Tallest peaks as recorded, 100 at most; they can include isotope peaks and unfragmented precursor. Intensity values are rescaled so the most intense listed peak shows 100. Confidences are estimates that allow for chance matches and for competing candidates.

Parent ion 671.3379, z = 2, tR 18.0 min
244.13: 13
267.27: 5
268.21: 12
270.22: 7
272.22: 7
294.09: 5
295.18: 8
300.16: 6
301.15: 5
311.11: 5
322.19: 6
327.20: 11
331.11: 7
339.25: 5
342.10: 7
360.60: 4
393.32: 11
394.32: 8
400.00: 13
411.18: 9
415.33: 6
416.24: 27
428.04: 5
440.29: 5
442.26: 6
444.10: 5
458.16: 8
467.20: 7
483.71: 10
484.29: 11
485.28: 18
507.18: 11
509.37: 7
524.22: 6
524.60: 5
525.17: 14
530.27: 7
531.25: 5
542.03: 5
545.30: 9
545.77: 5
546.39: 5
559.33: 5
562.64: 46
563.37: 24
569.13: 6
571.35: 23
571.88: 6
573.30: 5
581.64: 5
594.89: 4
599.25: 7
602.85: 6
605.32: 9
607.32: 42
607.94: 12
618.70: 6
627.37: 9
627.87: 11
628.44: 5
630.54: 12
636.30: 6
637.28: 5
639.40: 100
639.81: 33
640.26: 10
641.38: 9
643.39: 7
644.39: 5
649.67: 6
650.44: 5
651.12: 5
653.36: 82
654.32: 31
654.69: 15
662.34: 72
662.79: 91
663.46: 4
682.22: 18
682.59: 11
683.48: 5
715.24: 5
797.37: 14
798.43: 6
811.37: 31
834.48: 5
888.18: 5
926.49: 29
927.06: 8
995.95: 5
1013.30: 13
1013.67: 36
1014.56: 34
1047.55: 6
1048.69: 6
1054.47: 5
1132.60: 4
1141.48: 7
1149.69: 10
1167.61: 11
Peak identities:
545.30: y4
682.22: y5
811.37: y6
1013.67: y8
507.18: y8++
1141.48: y9
571.35: y9++
627.87: y10++
797.37: b7
1054.47: b9
1167.61: b10
270.22: y2-H2O
311.11: b3-H2O
1149.69: b10-H2O
416.24: b4 or y3
926.49: y7 or b8
662.79: precursor-H2O++
798.43: b7 iso1
Peptide call: SLQSDEHEKIR [near certain]
Modified residues: none | Calculated mass: 1340.6684 Da | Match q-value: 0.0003 | Neutral mass: 1340.661 Da

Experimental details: The sample originates from Prymnesium parvum. Conditions of this sample: strain: 12B1; material: lyophilized cell pellet; extract: tryptic peptides (urea/SDS lysate). For digestion, trypsin was used. Acquired on Orbitrap Fusion with CID. Expect fragment mass errors of up to 0.5 m/z.